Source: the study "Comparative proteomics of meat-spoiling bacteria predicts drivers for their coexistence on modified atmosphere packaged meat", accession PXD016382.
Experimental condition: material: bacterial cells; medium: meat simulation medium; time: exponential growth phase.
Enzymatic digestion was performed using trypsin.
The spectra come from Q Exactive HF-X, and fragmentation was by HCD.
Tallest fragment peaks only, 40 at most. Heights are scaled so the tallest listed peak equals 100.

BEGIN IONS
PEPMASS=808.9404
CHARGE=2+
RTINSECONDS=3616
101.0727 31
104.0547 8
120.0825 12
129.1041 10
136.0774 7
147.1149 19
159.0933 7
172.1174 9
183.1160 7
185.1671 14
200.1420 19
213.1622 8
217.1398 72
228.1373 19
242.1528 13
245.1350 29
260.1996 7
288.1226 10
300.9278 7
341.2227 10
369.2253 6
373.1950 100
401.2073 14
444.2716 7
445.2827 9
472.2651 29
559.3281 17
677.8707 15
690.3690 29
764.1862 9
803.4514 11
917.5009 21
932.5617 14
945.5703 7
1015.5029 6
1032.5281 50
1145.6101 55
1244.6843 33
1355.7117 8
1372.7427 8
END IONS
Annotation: [(101.0727, "imm Q"), (104.0547, "imm M"), (129.1041, "y1-H2O"), (147.1149, "y1"), (185.1671, "internal VL-CO"), (200.1420, "internal QV-CO"), (213.1622, "internal VL"), (217.1398, "a2"), (228.1373, "internal QV"), (242.1528, "internal IQ"), (245.1350, "b2"), (260.1996, "y2"), (341.2227, "internal IQV"), (373.1950, "b3"), (444.2716, "a4"), (445.2827, "y4"), (472.2651, "b4"), (559.3281, "y5"), (677.8707, "y12-H2O^2"), (690.3690, "y6"), (803.4514, "y7"), (917.5009, "y8"), (1015.5029, "y9-NH3"), (1032.5281, "y9"), (1145.6101, "y10"), (1244.6843, "y11"), (1355.7117, "y12-NH3"), (1372.7427, "y12")]
Leading candidate: MIQVLDNIMNNAIK, 99%
Calculated monoisotopic mass: 1615.8426 Da; Precursor mass error: +14.6 ppm; Matched intensity: 86%; Backbone bonds with an ion: 11 of 13; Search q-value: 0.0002; Protein: histidine kinase (walK, A0AAW9JX07); Position in protein: 495-508; Taxon: Carnobacterium maltaromaticum; Measured neutral mass: 1615.866 Da